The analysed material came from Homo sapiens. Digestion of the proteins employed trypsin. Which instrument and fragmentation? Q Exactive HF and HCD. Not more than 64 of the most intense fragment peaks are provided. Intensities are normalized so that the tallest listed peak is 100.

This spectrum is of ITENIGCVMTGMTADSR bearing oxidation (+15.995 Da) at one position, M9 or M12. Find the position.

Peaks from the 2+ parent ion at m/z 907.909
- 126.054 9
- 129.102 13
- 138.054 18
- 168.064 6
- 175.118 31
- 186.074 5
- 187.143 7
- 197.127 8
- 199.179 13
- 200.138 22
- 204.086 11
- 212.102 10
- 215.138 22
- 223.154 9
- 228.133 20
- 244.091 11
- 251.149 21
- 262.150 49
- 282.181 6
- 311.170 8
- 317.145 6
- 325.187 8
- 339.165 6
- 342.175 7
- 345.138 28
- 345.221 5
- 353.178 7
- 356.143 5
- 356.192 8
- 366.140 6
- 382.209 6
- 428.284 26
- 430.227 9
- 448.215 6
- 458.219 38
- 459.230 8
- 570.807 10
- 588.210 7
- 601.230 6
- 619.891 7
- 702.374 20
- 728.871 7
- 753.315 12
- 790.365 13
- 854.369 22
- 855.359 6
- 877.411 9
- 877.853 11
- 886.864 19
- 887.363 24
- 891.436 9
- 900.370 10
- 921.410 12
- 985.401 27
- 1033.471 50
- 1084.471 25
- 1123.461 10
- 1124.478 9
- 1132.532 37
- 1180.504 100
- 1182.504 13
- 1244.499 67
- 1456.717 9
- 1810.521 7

The modification must be on M12, not on M9, to fit y7+ at 753.315 and y8+ at 854.369. The modification resides on M12; written in full, ITENIGCVMTGM[+15.9949]TADSR.

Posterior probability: 0.99
Identified fragments: y1+ at 175.12, a2+ at 187.14, b2-H2O+ at 197.13, b2+ at 215.14, y2+ at 262.15, int(TEN) at 345.14, a4+ at 430.23, y4+ at 448.22, b4+ at 458.22, y7+ at 753.32, y8-CH4SO+ at 790.37, y8+ at 854.37, y9-CH4SO+ at 921.41, y9+ at 985.40, y10+ at 1084.47, y12-CH4SO+ at 1180.50, y12+ at 1244.50